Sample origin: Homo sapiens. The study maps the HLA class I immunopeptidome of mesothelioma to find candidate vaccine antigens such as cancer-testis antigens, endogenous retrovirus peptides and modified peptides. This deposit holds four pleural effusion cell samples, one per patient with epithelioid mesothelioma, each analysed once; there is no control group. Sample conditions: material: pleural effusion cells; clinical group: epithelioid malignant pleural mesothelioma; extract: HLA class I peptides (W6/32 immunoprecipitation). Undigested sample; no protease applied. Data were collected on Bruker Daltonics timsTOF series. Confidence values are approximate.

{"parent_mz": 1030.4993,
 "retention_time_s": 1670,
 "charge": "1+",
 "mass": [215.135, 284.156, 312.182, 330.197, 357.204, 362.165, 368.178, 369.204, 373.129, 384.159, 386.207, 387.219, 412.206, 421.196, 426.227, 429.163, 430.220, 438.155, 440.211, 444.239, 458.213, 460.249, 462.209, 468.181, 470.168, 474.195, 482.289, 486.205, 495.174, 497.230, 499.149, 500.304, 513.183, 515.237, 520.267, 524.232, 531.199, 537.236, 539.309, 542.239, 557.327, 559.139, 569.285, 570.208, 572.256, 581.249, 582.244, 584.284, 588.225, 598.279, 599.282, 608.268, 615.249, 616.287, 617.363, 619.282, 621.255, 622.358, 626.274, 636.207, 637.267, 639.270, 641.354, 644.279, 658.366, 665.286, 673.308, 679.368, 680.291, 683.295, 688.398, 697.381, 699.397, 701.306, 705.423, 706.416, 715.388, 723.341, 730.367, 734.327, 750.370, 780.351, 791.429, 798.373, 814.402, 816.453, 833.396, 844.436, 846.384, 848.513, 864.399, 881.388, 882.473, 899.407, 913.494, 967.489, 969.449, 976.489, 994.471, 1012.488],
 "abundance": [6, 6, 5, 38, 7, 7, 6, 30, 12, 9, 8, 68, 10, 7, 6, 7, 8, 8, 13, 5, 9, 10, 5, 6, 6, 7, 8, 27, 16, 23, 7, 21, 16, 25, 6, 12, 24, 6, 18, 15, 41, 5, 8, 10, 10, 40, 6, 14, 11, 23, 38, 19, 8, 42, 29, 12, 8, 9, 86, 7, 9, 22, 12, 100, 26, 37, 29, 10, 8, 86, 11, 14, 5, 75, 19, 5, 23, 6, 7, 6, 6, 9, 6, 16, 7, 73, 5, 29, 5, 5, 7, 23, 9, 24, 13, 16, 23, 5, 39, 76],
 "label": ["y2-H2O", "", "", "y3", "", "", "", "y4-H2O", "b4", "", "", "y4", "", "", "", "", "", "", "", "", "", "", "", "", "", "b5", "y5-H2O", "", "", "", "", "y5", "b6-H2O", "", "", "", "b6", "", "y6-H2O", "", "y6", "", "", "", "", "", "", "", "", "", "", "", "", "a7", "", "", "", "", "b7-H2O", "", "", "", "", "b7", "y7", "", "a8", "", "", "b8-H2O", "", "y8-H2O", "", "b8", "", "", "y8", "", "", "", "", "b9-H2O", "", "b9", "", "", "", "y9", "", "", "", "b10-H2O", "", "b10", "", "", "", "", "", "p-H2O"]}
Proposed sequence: GEEGTGLGPTL
Chance of being right: 0.99
Formula: C43H71N11O18
Monoisotopic mass: 1029.4979 Da
Mass error: -5.7 ppm
Bonds covered: 9 of 10
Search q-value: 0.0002
Protein: E3 ubiquitin-protein ligase HECTD1 (HECTD1, Q9ULT8)
Position in protein: 2165-2175
Species: Homo sapiens